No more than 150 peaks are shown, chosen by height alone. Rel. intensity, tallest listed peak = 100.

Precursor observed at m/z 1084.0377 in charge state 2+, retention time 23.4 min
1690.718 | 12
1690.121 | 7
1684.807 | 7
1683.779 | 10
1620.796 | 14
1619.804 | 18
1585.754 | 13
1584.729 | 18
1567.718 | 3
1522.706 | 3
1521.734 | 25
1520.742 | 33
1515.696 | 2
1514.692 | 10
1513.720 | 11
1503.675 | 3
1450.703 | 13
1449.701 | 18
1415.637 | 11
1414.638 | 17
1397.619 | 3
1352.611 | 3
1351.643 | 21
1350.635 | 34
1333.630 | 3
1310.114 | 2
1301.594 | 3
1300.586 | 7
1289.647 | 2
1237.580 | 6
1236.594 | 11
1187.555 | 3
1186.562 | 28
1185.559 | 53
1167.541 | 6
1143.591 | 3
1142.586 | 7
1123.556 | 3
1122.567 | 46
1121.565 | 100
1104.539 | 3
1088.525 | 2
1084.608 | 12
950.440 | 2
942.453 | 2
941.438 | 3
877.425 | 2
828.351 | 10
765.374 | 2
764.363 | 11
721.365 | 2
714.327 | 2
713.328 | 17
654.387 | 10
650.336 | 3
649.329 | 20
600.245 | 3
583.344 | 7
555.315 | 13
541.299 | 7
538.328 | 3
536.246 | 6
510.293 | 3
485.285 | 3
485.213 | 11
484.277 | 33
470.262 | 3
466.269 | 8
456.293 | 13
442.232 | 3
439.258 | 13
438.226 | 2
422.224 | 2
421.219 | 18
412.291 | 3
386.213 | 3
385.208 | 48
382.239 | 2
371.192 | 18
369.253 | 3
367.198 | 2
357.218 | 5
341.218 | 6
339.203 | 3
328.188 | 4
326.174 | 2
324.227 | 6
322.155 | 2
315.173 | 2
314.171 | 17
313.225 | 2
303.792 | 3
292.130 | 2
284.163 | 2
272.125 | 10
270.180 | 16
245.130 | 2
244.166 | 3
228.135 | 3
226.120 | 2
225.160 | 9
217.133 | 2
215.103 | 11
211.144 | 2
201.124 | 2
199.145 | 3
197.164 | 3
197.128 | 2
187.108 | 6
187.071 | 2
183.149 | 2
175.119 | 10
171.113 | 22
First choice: GIVDVVAVNDPFIDLDYM[Oxidation]R [near certain, 99%]
Elemental formula: C97H151N23O31S; Precursor mass error: -2.7 ppm; Share of listed intensity explained: 72%; Bond coverage: 17 of 18; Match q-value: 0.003; Observed mass: 2166.061 Da; Stretches of unproven order: G1-I2
Peak labels: 1121.565 y9-CH4SO, 1185.559 y9, 385.208 b4, 1122.567 y9-CH4SO+i, 1350.635 y11-CH4SO, 484.277 b5, 1520.742 y13-CH4SO, 1186.562 y9+i, 1521.734 y13-CH4SO+i, 171.113 b2, 1351.643 y11-CH4SO+i, 649.329 y5-CH4SO, 1619.804 y14-CH4SO, 1584.729 y13, 421.219 y3-CH4SO, 1449.701 y12-CH4SO, 1414.638 y11, 713.328 y5, 314.171 int(VDV), 270.180 b3, 1620.796 y14-CH4SO+i, 1450.703 y12-CH4SO+i, 1236.594 y10-CH4SO, 1415.637 y11+i, 1513.720 y12, 485.213 y3, 1683.779 y14, 654.387 b7, 175.119 y1, 828.351 y6, 466.269 b5-H2O, 583.344 b6, 1300.586 y10, 1167.541 y9-H2O, 536.246 y4-CH4SO, 328.188 int(IVD), 650.336 y5-CH4SO+i, 1187.555 y9+2i, 485.285 b5+i, 386.213 b4+i, 941.438 y7, 1397.619 y11-NH3, 600.245 y4, 1301.594 y10+i, 1567.718 y13-NH3, 714.327 y5+i, 315.173 int(VDV)+i, 322.155 y2, 1088.525 y8, 422.224 y3-CH4SO+i, 367.198 b4-H2O

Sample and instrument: Adult equine tapeworms were maintained in vitro and their secretome was fractionated by size exclusion chromatography into extracellular vesicles (EVs) and EV-depleted excretory-secretory products (ESP). Proteomics profiled whole EVs, trypsin-shaved EV surface proteins and EV-depleted ESP to identify putative immune modulators, searched against a new de novo transcriptome. Enzyme used for proteolysis: trypsin. Acquired on Q Exactive HF.